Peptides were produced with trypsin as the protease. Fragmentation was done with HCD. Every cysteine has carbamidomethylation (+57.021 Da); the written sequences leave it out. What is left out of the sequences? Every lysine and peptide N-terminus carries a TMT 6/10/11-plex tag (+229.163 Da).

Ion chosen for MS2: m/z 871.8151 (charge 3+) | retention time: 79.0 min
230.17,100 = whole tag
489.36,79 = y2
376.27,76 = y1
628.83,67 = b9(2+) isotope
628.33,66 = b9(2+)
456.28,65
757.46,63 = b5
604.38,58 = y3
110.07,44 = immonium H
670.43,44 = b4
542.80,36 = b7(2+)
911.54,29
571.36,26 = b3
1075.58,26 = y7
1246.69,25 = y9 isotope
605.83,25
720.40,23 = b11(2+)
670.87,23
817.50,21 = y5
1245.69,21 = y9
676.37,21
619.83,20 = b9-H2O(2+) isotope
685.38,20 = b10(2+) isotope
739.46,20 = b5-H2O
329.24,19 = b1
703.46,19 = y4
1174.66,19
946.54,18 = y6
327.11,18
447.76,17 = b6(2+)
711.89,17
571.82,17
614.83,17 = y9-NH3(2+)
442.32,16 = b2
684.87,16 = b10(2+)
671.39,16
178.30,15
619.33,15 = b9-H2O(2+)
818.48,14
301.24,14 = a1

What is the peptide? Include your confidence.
{"VIEVSHW(kyn)GNIAVEENVDLK": 0.90}